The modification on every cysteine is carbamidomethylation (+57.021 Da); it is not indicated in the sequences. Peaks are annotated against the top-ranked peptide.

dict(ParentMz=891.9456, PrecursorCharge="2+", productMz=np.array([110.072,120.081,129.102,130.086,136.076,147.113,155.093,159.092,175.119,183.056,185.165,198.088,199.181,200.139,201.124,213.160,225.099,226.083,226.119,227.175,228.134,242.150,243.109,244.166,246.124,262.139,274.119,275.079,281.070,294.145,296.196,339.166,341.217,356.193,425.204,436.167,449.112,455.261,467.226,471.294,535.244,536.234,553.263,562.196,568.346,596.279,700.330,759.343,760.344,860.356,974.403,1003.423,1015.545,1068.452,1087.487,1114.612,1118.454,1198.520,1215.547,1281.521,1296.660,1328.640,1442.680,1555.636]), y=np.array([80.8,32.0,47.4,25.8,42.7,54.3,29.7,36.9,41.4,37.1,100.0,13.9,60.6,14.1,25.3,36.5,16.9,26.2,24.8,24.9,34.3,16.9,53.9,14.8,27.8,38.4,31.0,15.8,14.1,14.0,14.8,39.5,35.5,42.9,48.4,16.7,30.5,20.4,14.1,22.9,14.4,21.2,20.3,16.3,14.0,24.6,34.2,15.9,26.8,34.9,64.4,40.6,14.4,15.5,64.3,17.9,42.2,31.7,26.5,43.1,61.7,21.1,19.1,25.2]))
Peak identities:
* 185.165 = a2
* 974.403 = y7
* 1087.487 = y8
* 147.113 = y1
* 425.204 = y3
* 129.102 = y1-H2O
* 356.193 = int. QNL
* 136.076 = imm. Y
* 262.139 = y2
* 213.160 = b2
* 341.217 = b3
* 860.356 = y6
* 700.330 = y5
* 120.081 = imm. F
* 1198.520 = y9-NH3
* 1215.547 = y9
* 130.086 = y1-NH3
* 536.234 = y4-NH3
* 1328.640 = y10
* 455.261 = b4
* 553.263 = y4
* 1442.680 = y11
* 436.167 = int. CFQ
* 568.346 = b5
Proposed peptide: LVQNLQLNCFQYDK, firm
Modified residues: only the fixed ones
Elemental formula: C79H123N21O24S
Calculated monoisotopic mass: 1781.8771 Da
Precursor error: -0.2 ppm
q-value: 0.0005

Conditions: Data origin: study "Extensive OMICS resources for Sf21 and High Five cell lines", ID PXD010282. The study's record names Spodoptera frugiperda and Trichoplusia ni. The sample: strain: Sf21; material: cells; extract: tryptic peptides, high pH reversed-phase prefractionated; method: MaxQuant Andromeda peak list, HCD FTMS. Protein cleavage by trypsin. Fragments with a clear isotope pattern were recalculated as singly charged ions.